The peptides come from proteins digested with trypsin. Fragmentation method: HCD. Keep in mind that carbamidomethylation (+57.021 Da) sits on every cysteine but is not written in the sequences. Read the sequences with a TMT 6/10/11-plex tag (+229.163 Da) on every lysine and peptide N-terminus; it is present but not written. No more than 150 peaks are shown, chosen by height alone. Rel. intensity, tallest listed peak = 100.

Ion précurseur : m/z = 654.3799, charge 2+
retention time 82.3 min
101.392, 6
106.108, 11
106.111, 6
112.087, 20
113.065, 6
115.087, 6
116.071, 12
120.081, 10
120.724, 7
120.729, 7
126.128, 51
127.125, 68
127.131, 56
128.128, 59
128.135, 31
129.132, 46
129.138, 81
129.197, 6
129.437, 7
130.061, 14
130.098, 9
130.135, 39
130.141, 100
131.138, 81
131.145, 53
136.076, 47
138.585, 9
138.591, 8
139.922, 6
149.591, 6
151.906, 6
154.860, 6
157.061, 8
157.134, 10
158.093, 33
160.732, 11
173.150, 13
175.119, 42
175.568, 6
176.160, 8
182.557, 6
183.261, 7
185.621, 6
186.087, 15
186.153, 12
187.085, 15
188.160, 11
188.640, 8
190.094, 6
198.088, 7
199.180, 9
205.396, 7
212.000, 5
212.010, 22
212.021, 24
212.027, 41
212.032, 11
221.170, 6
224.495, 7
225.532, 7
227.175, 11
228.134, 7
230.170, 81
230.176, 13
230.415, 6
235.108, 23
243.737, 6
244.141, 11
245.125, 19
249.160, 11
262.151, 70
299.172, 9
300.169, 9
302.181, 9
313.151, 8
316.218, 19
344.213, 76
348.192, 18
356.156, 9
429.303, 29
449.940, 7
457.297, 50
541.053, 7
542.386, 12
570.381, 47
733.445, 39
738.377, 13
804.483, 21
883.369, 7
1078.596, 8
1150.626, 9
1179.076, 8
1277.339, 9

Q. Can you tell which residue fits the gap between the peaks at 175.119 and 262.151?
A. The residue mass of serine (S) is 87.032, which matches the gap of 87.032.

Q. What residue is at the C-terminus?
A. R, that is, arginine.

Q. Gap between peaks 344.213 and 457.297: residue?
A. Gap 113.084: leucine or isoleucine (L/I), residue mass 113.084.

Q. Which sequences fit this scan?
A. NLIYALESR (99%)

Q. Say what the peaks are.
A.
mz,ion
130.141,reporter
131.138,reporter
230.170,cleaved tag
129.138,reporter
344.213,b1
262.151,y2
127.125,reporter
128.128,reporter
127.131,reporter
131.145,reporter
126.128,reporter
457.297,b2
570.381,b3
136.076,immonium Y
129.132,reporter
175.119,y1
733.445,b4
130.135,reporter
158.093,y1-17
128.135,reporter
429.303,a2
235.108,int(YA)
804.483,b5
112.087,immonium R-17
245.125,y2-17
316.218,a1
348.192,int(IYA)
738.377,y6
542.386,a3
244.141,y2-18
227.175,int(LI)
199.180,int(LI-28)

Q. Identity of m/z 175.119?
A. It is y1 at m/z 175.119: the last residue (R), charge 1+.